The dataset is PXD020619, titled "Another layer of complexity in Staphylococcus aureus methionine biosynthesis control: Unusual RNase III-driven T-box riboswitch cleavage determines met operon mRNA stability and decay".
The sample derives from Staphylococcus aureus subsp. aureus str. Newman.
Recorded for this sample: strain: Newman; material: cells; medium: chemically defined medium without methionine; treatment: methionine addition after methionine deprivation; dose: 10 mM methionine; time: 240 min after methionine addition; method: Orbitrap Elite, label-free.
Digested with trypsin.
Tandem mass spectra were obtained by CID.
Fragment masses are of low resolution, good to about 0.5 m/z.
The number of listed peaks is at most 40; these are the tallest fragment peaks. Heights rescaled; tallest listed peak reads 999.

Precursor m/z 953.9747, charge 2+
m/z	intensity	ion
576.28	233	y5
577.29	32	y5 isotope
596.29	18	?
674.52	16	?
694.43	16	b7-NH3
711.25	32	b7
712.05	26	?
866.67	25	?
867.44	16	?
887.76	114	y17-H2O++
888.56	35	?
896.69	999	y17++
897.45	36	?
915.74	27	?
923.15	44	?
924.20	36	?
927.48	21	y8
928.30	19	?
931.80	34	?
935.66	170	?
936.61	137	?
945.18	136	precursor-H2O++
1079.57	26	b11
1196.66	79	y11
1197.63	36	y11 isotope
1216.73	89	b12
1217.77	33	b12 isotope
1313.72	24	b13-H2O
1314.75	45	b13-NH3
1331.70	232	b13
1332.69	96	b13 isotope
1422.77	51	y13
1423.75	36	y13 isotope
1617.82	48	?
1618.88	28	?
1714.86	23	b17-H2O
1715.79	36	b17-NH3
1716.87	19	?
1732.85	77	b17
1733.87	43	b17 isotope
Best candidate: N(deam)GVGRPEGIVVHDTANDR [95%]
Calculated mass: 1905.9293 Da
Error: +2.9 ppm
Matched intensity: 77%
Bonds covered: 8 of 17
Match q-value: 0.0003
Measured neutral mass: 1905.935 Da
Stretches of unproven order: G2-R5, P6-E7, G8-V10, T14-D17